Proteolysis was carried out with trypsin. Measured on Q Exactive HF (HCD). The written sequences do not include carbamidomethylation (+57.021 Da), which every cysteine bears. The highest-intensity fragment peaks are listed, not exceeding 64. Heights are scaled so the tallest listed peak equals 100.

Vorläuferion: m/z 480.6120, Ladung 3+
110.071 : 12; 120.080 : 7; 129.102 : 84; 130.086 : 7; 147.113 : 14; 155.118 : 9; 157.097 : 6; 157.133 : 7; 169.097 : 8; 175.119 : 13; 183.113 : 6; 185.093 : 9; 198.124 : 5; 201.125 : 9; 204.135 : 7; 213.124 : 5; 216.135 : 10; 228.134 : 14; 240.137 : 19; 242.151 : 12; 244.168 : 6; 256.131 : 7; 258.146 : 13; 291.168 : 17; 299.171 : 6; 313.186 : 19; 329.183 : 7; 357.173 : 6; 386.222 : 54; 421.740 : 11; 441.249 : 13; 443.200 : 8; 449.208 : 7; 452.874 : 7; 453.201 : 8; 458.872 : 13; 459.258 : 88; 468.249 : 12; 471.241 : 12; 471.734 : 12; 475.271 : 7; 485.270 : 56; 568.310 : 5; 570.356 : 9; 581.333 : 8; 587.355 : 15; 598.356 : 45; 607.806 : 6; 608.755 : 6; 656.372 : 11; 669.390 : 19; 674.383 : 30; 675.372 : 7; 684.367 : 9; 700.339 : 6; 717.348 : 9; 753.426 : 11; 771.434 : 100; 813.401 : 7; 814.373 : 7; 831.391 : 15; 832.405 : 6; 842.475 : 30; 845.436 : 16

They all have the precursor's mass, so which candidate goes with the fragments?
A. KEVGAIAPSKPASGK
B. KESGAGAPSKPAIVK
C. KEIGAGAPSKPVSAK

Choice A, KEVGAIAPSKPASGK.

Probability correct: 99%
Assignments: 147.113 y(1)+, 204.135 y(2)+, 291.168 y(3)+, 459.258 y(5)+, 587.355 y(6)+, 674.383 y(7)+, 771.434 y(8)+, 386.222 y(8)++, 842.475 y(9)+, 421.740 y(9)++, 656.372 y(14)++, 258.146 b(2)+, 485.270 b(5)+, 598.356 b(6)+, 669.390 b(7)+, 129.102 y(1)-H2O+, 130.086 y(1)-NH3+, 441.249 y(5)-H2O+, 329.183 y(7)-NH3++, 753.426 y(8)-H2O+, 240.137 b(2)-H2O+, 468.249 b(5)-NH3+, 581.333 b(6)-NH3+, 157.097 internal VG, 169.097 internal AP, 185.093 internal PS, 198.124 internal SK-H2O, 216.135 internal SK, 228.134 internal VGA, 242.151 internal GAI, 256.131 internal APS, 313.186 internal PSK, 568.310 internal PSKPAS